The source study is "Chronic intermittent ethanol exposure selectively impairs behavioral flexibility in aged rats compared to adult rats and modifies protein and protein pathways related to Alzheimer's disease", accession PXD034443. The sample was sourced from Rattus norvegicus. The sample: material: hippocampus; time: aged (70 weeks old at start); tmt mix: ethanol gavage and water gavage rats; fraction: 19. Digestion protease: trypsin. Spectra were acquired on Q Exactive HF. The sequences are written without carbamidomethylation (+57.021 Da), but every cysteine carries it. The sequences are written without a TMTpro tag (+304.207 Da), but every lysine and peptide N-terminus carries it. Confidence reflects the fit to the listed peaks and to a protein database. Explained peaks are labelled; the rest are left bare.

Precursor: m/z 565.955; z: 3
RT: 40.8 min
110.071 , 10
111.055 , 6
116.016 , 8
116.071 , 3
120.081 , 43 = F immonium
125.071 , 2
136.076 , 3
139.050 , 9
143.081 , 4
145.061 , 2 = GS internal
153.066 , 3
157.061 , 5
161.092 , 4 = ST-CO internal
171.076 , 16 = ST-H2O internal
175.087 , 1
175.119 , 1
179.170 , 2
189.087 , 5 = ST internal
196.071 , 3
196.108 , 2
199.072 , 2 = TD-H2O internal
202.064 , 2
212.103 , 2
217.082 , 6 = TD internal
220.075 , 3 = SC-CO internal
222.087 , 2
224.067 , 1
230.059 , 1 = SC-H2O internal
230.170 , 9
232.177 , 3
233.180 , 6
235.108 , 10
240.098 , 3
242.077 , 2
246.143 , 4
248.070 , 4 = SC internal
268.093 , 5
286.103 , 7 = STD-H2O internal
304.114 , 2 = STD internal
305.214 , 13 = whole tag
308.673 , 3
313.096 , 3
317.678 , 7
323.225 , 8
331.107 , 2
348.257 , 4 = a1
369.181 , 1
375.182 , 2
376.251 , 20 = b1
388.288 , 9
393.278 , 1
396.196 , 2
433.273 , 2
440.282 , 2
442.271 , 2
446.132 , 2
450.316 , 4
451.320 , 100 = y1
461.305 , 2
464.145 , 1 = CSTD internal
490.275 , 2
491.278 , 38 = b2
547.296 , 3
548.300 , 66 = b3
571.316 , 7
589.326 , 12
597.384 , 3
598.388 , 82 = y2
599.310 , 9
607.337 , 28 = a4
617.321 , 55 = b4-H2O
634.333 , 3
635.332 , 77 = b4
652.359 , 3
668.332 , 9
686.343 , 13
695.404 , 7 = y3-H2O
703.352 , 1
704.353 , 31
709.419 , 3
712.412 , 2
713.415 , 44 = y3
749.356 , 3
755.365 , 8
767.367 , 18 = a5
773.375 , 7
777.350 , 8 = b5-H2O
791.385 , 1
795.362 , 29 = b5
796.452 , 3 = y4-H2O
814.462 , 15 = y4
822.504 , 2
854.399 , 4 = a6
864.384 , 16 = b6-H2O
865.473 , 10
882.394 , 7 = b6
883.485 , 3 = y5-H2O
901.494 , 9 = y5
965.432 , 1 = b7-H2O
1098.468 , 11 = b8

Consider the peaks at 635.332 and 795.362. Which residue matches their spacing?
That is a gap of 160.030, so it matches cysteine (C) with carbamidomethylation (residue mass 160.031).

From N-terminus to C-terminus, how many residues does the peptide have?
10 amino acid residues.

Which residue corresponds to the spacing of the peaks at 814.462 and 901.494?
With a residue mass of 87.032, serine (S) matches the gap of 87.032.

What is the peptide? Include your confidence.
ADGSCSTDFK
Chance of being right: 99%

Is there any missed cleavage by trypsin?
Count: 0.

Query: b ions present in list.
b1, b2, b3, b4, b5, b6 and b8.

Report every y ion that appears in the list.
y1, y2, y3, y4 and y5.